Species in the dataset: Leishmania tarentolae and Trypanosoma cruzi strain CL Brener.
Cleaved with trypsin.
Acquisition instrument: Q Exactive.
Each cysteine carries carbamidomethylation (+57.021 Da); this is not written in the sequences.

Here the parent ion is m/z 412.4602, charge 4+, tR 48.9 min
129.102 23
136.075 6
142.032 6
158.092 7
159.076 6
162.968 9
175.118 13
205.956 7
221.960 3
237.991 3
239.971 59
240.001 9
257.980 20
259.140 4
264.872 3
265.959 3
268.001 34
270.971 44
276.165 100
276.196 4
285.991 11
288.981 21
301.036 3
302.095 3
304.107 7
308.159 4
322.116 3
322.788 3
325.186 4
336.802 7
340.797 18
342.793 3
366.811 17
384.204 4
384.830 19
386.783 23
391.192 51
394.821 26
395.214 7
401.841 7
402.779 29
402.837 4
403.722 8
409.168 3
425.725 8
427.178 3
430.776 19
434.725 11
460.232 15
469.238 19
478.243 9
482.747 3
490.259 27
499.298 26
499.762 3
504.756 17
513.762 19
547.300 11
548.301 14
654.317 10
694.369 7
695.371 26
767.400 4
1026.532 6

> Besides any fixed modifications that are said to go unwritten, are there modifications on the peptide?
No, there is none to report.

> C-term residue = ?
That is arginine (R).

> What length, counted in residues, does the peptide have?
It contains 15 residues.

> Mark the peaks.
m/z 276.165: y2
m/z 391.192: y3
m/z 490.259: y4
m/z 513.762: b10^2
m/z 469.238: b9-H2O^2
m/z 504.756: b10-H2O^2
m/z 175.118: y1
m/z 434.725: b8^2
m/z 654.317: b6
m/z 478.243: b9^2
m/z 425.725: b8-H2O^2
m/z 158.092: y1-NH3
m/z 159.076: b2
m/z 259.140: y2-NH3
m/z 384.204: b7^2
m/z 767.400: b7

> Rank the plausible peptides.
TGKTEHLTSAMVDTR
Est. probability: 99%
Lower-ranked matches: none

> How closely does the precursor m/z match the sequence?
Compared with the calculated m/z (412.4596), the error amounts to +1.4 ppm.